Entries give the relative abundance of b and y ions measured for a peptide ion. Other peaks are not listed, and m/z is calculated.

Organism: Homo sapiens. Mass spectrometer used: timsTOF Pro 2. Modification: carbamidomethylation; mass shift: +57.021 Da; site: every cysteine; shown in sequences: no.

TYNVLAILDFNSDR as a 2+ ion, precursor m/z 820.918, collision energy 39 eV
265.118 (51%) [b2] 379.161 (60%) [b3] 478.230 (54%) [b4] 591.314 (54%) [b5]
638.289 (65%) [y5] 662.351 (13%) [b6] 753.316 (36%) [y6] 775.435 (14%) [b7]
866.400 (100%) [y7] 888.519 (11%) [b8] 979.484 (50%) [y8] 1050.521 (59%) [y9]
1163.605 (70%) [y10] 1262.674 (23%) [y11] 1264.657 (24%) [b11] 1351.689 (10%) [b12]
1376.717 (24%) [y12]

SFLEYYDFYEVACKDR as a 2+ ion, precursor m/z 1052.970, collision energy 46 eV
235.108 (21%) [b2] 290.146 (58%) [y2] 348.192 (50%) [b3] 477.234 (100%) [b4]
578.271 (51%) [y4] 640.298 (55%) [b5] 649.309 (47%) [y5] 748.377 (13%) [y6]
803.361 (20%) [b6] 877.420 (48%) [y7] 918.388 (25%) [b7] 1040.483 (10%) [y8]
1187.551 (39%) [y9] 1302.578 (10%) [y10] 1456.631 (11%) [b11] 1465.642 (28%) [y11]
1628.705 (10%) [y12]

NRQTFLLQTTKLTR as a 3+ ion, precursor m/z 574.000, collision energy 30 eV
250.632 (12%) [b4^2] 360.224 (34%) [y6^2] 380.709 (43%) [b6^2] 389.251 (34%) [y3]
424.253 (26%) [y7^2] 437.251 (81%) [b7^2] 480.795 (79%) [y8^2] 500.258 (65%) [b4]
517.346 (11%) [y4] 602.328 (79%) [b10^2] 618.393 (49%) [y5] 647.326 (94%) [b5]
661.396 (15%) [y11^2] 719.441 (62%) [y6] 722.917 (13%) [b12^2] 725.425 (14%) [y12^2]
760.410 (100%) [b6] 847.500 (56%) [y7] 873.494 (51%) [b7] 960.584 (20%) [y8]